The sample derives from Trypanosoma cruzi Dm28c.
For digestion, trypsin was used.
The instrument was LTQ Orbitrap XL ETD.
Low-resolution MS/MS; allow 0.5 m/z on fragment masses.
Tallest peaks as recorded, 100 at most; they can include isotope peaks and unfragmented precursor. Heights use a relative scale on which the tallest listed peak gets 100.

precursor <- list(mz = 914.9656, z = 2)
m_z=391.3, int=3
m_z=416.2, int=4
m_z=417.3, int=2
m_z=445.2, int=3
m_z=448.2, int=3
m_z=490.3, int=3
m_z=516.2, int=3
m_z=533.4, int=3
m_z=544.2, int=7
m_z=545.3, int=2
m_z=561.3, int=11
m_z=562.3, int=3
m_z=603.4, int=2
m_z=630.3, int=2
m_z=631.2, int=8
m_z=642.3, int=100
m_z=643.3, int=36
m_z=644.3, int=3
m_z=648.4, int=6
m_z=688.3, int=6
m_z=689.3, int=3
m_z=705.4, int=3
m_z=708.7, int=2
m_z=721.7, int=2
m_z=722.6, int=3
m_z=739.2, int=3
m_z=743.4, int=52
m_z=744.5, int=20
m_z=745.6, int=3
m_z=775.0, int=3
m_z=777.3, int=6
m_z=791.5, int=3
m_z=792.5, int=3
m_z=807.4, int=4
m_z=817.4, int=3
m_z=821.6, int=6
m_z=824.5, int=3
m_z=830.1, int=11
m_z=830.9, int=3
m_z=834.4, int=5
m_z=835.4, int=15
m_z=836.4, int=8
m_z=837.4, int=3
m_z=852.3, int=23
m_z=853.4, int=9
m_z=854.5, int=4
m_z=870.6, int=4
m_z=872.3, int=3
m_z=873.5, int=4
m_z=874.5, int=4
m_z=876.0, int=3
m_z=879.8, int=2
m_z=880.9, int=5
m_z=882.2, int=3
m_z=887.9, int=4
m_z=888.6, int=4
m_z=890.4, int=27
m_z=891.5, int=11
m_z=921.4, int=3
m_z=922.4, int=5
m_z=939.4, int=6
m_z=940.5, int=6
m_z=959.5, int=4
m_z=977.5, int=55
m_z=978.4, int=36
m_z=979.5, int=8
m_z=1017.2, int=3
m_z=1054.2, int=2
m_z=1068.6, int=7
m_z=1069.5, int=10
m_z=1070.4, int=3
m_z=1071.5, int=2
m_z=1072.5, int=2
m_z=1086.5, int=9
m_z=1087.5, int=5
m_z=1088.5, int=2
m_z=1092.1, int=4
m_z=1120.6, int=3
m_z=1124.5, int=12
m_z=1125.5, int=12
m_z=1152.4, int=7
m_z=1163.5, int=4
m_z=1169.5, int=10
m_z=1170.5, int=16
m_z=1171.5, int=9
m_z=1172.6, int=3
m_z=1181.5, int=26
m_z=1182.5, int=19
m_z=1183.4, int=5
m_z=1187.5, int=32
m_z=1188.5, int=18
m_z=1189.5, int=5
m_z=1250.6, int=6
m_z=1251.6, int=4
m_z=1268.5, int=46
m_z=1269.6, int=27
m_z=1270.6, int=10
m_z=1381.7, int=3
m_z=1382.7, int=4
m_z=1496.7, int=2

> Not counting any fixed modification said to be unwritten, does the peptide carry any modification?
Nope.

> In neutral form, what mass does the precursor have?
Result 1827.917 Da; calc: (m/z − 1.00728) × 2.

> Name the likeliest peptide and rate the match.
AVYNISGFSFTPEQLR, 99%

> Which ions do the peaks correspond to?
m/z 416.2: y3
m/z 448.2: b4
m/z 533.4: a5
m/z 544.2: b5-17
m/z 561.3: b5
m/z 562.3: b5 M+1
m/z 630.3: b6-18
m/z 631.2: b6-17
m/z 642.3: y5
m/z 643.3: y5 M+1
m/z 648.4: b6
m/z 688.3: b7-17
m/z 705.4: b7
m/z 743.4: y6
m/z 744.5: y6 M+1
m/z 830.1: y14^2+
m/z 834.4: b8-18
m/z 835.4: b8-17
m/z 836.4: b8-17 M+1
m/z 852.3: b8
m/z 853.4: b8 M+1
m/z 873.5: y7-17
m/z 890.4: y7
m/z 891.5: y7 M+1
m/z 921.4: b9-18
m/z 922.4: b9-17
m/z 939.4: b9
m/z 959.5: y8-18
m/z 977.5: y8
m/z 978.4: y8 M+1
m/z 1068.6: b10-18
m/z 1069.5: b10-17
m/z 1070.4: b10-17 M+1
m/z 1086.5: b10
m/z 1087.5: b10 M+1
m/z 1124.5: y9
m/z 1163.5: y10-18
m/z 1169.5: b11-18
m/z 1170.5: b11-17
m/z 1171.5: b11-17 M+1
m/z 1181.5: y10
m/z 1182.5: y10 M+1
m/z 1187.5: b11
m/z 1188.5: b11 M+1
m/z 1250.6: y11-18
m/z 1268.5: y11
m/z 1269.6: y11 M+1
m/z 1381.7: y12

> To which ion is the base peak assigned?
What appears at m/z 642.3 is y5, namely the last 5 residues (PEQLR), charge 1+.

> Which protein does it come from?
dTDP-glucose 4,6-dehydratase (TCDM_01461, V5BU59), residues 249 to 264.

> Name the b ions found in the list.
b4, b5, b6, b7, b8, b9, b10 and b11.